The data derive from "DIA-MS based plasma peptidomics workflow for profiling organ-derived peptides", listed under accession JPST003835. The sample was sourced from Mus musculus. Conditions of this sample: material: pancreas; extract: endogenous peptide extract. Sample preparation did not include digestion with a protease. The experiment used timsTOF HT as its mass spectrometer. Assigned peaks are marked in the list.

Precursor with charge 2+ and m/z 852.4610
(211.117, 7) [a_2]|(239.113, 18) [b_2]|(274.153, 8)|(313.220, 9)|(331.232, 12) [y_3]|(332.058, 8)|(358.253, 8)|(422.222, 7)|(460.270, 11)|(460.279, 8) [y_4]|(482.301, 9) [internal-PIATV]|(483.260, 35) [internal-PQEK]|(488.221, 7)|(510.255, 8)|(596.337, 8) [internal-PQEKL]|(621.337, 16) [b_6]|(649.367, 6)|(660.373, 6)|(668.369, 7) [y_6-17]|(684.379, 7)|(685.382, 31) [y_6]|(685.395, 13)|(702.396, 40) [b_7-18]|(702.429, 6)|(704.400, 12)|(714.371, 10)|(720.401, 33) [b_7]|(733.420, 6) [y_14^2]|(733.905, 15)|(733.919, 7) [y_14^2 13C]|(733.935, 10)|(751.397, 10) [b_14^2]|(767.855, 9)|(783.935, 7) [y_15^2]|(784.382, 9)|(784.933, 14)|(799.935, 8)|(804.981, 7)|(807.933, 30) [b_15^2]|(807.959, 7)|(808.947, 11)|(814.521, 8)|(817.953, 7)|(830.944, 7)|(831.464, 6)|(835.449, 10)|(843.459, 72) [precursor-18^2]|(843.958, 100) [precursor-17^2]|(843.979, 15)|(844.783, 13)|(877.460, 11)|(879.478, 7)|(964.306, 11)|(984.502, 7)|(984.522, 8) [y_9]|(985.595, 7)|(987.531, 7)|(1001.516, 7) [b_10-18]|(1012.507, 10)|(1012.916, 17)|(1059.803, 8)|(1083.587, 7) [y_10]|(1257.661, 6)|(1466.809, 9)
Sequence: HTPIATVPAMPQEKLA, probability 0.99
Mods: none
Precursor error: -0.1 ppm
Matched intensity: 55%
Protein match: Ribosome-binding protein 1 (Rrbp1, Q99PL5)
Protein positions: 118-133
Species: Mus musculus
Measured neutral mass: 1702.907 Da